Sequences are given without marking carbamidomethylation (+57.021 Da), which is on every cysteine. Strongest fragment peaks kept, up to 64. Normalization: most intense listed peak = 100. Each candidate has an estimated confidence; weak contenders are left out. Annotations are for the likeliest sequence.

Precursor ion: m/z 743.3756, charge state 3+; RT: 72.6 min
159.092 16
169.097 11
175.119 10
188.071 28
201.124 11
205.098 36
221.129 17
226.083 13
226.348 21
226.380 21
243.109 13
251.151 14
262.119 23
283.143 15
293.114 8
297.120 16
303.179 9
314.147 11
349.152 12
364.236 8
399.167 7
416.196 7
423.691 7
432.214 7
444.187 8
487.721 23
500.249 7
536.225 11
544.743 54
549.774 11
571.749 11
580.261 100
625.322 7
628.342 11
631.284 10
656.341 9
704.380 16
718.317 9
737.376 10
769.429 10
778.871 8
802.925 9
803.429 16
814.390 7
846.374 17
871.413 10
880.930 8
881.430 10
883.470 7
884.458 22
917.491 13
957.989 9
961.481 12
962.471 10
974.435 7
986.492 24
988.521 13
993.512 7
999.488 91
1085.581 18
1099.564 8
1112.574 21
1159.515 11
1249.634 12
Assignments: 999.488 (y(8)) | 884.458 (y(14) 2+) | 1112.574 (y(9)) | 803.429 (y(13) 2+ isotope) | 297.120 (b(3)-NH3) | 243.109 (b(2)) | 226.083 (b(2)-NH3) | 961.481 (b(8)-H2O) | 1249.634 (y(10)) | 549.774 (b(9)-H2O 2+) | 314.147 (b(3)) | 737.376 (prec-H2O 3+) | 962.471 (b(8)-NH3) | 175.119 (y(1)) | 303.179 (y(2)) | 957.989 (y(15) 2+) | 802.925 (y(13) 2+) | 444.187 (b(4)-NH3) | 364.236 (ILH internal) | 993.512 (y(16) 2+) | 500.249 (y(8) 2+) | 625.322 (y(10) 2+)
Putative peptide: QNAFYEILHLPNLNEEQR
Estimated confidence: very strong, 99%
Alternative assignments: none in contention
Modifications: none | Precursor error: +1.3 ppm | Share of listed intensity explained: 32% | Bonds covered: 9 of 17 | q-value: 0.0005 | From protein: Immunoglobulin G-binding protein A (spa, P38507) | Taxon: Staphylococcus aureus | Residues the ladder does not order: Q1-N2, E6-L8, P11-E16

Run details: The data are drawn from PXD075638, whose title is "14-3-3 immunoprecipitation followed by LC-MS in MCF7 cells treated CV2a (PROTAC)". The sample is from Homo sapiens. The sample: strain: MCF7; material: cells; extract: pan-14-3-3 immunoprecipitation. Cleaved with trypsin. Instrument and fragmentation method: Orbitrap Exploris 480, HCD.